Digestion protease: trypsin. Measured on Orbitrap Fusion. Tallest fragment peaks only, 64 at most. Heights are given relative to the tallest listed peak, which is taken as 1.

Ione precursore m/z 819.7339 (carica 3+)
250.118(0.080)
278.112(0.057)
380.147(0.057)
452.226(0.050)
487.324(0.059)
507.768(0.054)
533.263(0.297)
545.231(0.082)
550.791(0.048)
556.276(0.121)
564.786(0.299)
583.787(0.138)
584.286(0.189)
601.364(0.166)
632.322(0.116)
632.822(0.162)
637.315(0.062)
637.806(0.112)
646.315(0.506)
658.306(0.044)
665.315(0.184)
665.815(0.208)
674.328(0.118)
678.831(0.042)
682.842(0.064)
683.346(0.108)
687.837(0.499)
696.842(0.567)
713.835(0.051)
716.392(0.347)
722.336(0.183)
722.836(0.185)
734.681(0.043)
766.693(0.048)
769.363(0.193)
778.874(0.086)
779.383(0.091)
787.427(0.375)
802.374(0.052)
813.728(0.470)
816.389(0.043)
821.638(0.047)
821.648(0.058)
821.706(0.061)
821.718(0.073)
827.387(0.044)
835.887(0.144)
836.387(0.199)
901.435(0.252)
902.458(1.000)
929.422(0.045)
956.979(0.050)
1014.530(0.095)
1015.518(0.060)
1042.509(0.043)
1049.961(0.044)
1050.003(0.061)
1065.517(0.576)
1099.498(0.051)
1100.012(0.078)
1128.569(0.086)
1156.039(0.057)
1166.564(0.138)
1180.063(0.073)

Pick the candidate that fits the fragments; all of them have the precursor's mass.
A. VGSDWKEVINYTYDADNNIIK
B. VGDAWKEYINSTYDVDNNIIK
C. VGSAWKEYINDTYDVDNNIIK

VGSDWKEVINYTYDADNNIIK, candidate A. For the b and y ions, the match counts are 25 for A, 5 for B and 5 for C.

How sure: very high, 99%
Interpreted peaks:
- 250.118: NY-28 internal
- 278.112: NY internal
- 380.147: TYD internal
- 487.324: y(4)
- 507.768: b(9)^2
- 533.263: y(9)^2
- 545.231: b(5)
- 556.276: b(10)-17^2
- 564.786: b(10)^2
- 583.787: y(10)^2
- 584.286: y(10)^2 M+1
- 601.364: y(5)
- 637.315: b(11)-18^2
- 637.806: b(11)-17^2
- 646.315: b(11)^2
- 665.315: y(11)^2
- 665.815: y(11)^2 M+1
- 687.837: b(12)-18^2
- 696.842: b(12)^2
- 713.835: y(12)-17^2
- 716.392: y(6)
- 722.336: y(12)^2
- 722.836: y(12)^2 M+1
- 769.363: b(13)-18^2
- 778.874: y(13)^2
- 787.427: y(7)
- 802.374: b(7)
- 813.728: prec-18^3
- 827.387: b(14)-17^2
- 835.887: b(14)^2
- 836.387: b(14)^2 M+1
- 901.435: b(8)
- 902.458: y(8)
- 956.979: y(16)^2
- 1014.530: b(9)
- 1065.517: y(9)
- 1099.498: b(19)^2
- 1128.569: b(10)
- 1156.039: b(20)^2
- 1166.564: y(10)